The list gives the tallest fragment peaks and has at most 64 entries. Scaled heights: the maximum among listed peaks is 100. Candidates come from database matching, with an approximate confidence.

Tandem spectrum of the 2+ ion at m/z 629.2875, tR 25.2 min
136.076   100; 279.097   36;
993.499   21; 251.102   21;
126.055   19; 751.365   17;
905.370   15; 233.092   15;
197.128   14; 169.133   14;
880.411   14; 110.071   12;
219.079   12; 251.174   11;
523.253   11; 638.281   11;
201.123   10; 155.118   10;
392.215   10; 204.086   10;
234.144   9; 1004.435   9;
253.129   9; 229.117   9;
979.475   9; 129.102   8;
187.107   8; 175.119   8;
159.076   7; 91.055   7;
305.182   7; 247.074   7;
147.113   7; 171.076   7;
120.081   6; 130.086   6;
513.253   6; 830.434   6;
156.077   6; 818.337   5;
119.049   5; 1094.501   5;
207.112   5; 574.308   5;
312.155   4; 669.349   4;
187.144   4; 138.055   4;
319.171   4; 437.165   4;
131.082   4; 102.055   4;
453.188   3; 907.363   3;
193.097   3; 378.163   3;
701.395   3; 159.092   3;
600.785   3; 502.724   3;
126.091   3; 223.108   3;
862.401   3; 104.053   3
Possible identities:
1. YDVELDMSASK (secure, 99%)
Modifications: none; Mass error: +0.8 ppm; Explained intensity: 54%; Cleavages seen: 10 of 10; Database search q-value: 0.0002; Protein: Hemolectin (Hml, Q9U5D0); Residues: 2674-2684; Species: Drosophila melanogaster; Observed mass: 1256.560 Da
Explained peaks:
102.06: Imm-E
104.05: Imm-M
129.10: y_1-H2O
130.09: y_1-NH3
131.08: SA-CO internal
136.08: Imm-Y
147.11: y_1
159.08: SA internal
201.12: VE-CO internal
219.08: MS internal
229.12: VE internal
234.14: y_2
247.07: DM internal
251.10: a_2
279.10: b_2
305.18: y_3
378.16: b_3
392.22: y_4
523.25: y_5
638.28: y_6
751.37: y_7
862.40: y_8-H2O
880.41: y_8
979.48: y_9
1094.50: y_10

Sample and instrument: Material from Drosophila melanogaster was analysed. The sample: material: larval hemolymph; genotype: fat body Mgat2-V5-TurboID (Golgi-targeted); treatment: wing disc ablation. Proteins were proteolysed with trypsin. Instrument = Q Exactive; fragmentation = HCD.